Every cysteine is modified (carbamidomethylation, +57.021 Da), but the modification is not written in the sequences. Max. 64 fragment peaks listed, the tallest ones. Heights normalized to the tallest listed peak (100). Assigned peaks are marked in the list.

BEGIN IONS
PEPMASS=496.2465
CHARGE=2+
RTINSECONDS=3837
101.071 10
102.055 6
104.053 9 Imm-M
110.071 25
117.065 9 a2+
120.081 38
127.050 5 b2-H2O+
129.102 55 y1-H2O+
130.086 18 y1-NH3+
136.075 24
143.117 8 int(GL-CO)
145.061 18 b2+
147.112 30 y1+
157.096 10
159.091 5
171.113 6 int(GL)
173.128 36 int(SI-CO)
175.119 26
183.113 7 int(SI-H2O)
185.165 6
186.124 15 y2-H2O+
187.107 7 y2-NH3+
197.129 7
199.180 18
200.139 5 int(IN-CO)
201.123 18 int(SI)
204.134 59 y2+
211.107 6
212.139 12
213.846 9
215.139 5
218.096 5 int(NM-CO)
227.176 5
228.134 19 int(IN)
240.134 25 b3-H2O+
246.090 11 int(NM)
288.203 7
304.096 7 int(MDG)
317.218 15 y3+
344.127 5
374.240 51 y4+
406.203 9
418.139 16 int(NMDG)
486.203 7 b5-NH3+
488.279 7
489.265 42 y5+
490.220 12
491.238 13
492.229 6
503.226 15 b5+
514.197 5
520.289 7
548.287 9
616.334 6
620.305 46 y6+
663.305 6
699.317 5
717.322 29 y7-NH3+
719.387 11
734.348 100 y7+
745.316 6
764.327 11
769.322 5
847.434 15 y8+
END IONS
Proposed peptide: GSINMDGLGK
Probability correct: 99%
Next best: none close
Theoretical neutral mass: 990.4804 Da; Precursor error: -2.0 ppm; Matched intensity: 67%; From protein: phosphoenolpyruvate carboxykinase (GTP) (DPMN_174514, A0A9D4E6I1); Residues: 583-592; Precursor neutral mass: 990.478 Da; Residues the ladder does not order: G1-S2

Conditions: The analysed material came from Dreissena rostriformis bugensis. Sample conditions: material: digestive gland. The protein sample was treated with trypsin for digestion. Mass spectrometer used: Q Exactive HF-X.